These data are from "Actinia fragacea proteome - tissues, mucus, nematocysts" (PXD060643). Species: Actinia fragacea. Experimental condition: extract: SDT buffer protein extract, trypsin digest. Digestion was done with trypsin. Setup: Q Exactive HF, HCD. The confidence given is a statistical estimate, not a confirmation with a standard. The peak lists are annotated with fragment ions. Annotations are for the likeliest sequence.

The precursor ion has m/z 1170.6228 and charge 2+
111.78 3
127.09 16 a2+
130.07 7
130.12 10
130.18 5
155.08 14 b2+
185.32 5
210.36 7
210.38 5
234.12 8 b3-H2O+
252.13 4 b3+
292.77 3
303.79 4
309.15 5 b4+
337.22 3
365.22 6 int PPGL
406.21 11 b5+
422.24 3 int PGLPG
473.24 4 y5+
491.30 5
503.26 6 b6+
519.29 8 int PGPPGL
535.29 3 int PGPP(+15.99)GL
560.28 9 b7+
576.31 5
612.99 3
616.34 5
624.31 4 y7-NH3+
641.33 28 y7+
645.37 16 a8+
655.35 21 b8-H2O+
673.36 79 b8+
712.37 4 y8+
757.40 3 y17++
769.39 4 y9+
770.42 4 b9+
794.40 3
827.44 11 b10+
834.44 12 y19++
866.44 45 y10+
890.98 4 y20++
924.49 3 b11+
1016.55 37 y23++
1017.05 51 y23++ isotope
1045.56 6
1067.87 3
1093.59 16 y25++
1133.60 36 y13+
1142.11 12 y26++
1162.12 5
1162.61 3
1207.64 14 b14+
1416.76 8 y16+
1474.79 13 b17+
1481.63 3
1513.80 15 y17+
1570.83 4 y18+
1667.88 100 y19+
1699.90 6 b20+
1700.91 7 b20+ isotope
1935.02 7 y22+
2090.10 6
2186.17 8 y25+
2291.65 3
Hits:
1) GPPGPPGLPGPP(+15.99)GLPGLPGAPAGPSGR - 0.70
2) other - 0.30
Observed mass: 2339.231 Da